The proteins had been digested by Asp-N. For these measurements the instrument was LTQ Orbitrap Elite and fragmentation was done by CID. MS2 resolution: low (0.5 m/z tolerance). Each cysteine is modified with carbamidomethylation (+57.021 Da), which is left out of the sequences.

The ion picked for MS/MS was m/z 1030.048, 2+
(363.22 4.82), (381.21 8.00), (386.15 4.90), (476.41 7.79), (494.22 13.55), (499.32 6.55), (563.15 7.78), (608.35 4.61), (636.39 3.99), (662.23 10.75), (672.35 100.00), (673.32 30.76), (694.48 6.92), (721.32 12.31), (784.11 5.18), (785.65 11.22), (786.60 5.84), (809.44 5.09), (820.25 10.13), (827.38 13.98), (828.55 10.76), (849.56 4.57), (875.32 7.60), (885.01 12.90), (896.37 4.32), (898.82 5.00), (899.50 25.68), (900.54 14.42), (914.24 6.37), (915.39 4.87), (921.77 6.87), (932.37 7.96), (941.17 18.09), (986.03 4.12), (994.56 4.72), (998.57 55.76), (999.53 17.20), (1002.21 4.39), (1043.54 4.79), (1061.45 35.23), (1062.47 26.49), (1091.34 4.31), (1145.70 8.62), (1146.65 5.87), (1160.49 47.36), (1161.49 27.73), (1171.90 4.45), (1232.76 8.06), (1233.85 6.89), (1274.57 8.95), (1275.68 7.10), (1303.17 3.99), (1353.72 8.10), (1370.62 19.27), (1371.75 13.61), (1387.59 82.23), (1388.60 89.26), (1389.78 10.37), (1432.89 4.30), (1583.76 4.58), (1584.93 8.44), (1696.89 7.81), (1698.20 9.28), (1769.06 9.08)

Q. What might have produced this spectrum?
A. DAQAIKEASFVNIPVIALC
Probability correct: 99%
Runners-up: none close

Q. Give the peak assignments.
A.
y3	363.22
b4	386.15
y4	476.41
b5	499.32
y6	672.35
y6 13C	673.32
b13^2	694.48
b8-H2O	809.44
b8	827.38
b9-H2O	896.37
y8	899.50
y8 13C	900.54
b18^2	941.17
y9	998.57
y9 13C	999.53
b10-H2O	1043.54
b10	1061.45
b10 13C	1062.47
y10	1145.70
y10 13C	1146.65
b11	1160.49
b11 13C	1161.49
y11	1232.76
y11 13C	1233.85
b12	1274.57
b12 13C	1275.68
b13-NH3	1370.62
b13-NH3 13C	1371.75
b13	1387.59
b13 13C	1388.60
b15	1583.76
b16	1696.89

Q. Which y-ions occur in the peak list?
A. y3, y4, y6, y8, y9, y10 and y11.

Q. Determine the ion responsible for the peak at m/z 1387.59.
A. The signal at m/z 1387.59 is annotated b13: the first 13 residues (DAQAIKEASFVNI), charge 1+.